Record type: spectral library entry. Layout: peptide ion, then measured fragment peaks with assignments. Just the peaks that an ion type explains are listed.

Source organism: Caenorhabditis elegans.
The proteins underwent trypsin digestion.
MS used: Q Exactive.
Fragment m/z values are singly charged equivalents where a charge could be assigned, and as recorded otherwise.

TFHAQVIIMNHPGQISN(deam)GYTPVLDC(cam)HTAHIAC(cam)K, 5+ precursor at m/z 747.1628
147.112	23	y1
169.133	86	int(PV-CO)
197.129	37	int(PV)
307.142	35	y2
378.181	45	y3
386.181	103	b3
425.237	12	int(PVLD)
457.217	54	b4
491.266	15	y4
541.594	19	y14+++
549.253	21	y9++
585.276	62	b5
606.764	26	y10++
628.323	21	y5
654.306	15	y11-H2O++
684.349	101	b6
712.842	62	y12++
797.433	32	b7
800.414	14	y7
811.895	65	y14++
921.932	16	y16++
945.471	18	b17++
965.470	30	b18-NH3++
979.437	32	y17++
1292.650	16	b11
1325.612	211	y11
1521.728	999	y13
1574.789	273	b14
1687.870	135	b15
1946.946	157	b18
2110.008	46	b19
Estimated probability: 0.95

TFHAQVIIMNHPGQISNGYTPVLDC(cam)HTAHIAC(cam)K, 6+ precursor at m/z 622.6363
147.112	32	y1
169.133	151	int(PV-CO)
197.128	64	int(PV)
209.103	15	int(HA)
237.122	15	int(YT-CO)
265.118	15	int(YT)
283.141	42	int(PGQ)
307.144	78	y2
378.180	100	y3
386.180	91	b3
457.219	56	b4
491.263	39	y4
549.252	35	y9++
563.303	22	b15+++
585.278	224	b5
606.766	55	y10++
628.325	32	y5
654.302	13	y11-H2O++
656.350	110	a6
684.343	306	b6
699.357	28	y6
797.426	105	b7
800.406	19	y7
803.386	12	y14-NH3++
937.460	18	y8
1097.512	28	y9
1212.523	30	y10
1325.610	276	y11
1424.679	83	y12
1503.738	139	y13-H2O
1521.728	999	y13
1574.788	206	b14
1622.769	52	y14
Estimated probability: 0.90